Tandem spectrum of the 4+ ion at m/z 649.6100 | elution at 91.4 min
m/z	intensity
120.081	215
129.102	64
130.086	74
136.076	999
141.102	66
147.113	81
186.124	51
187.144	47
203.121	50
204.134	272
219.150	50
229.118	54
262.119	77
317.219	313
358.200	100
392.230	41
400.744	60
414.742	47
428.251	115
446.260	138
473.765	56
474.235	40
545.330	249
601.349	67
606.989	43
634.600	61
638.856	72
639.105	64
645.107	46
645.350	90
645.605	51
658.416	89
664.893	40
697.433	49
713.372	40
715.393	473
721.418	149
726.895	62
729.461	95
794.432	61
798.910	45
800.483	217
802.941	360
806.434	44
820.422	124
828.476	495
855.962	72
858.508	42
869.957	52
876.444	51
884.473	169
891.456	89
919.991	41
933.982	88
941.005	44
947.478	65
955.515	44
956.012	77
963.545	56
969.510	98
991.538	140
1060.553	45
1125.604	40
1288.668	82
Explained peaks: 204.134 -> y1, 317.219 -> y2, 446.260 -> y3, 545.330 -> y4, 658.416 -> y5, 802.941 -> y13^2, 884.473 -> y14^2, 601.349 -> b5, 715.393 -> b6, 358.200 -> b6^2, 828.476 -> b7, 414.742 -> b7^2, 991.538 -> b8, 820.422 -> b13^2, 869.957 -> b14^2, 933.982 -> b15^2, 969.510 -> b16^2, 186.124 -> y1-H2O, 428.251 -> y3-H2O, 794.432 -> y13-NH3^2, 203.121 -> a2, 800.483 -> a7, 963.545 -> a8, 645.107 -> parent-H2O^4, 645.350 -> parent-NH3^4, 229.118 -> internal-VE, 136.076 -> immonium Y, 645.605 -> parent-NH3^4+i
Peptide call: MVRTINLYYNNRTVQAIVELK[Carbamidomethyl] [toss-up] / MVRTINLYYNNRTVQAIVE[Carbamidomethyl]LK [long shot]

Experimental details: Peptides were generated by digestion with trypsin. Instrument: Orbitrap Exploris 480, HCD.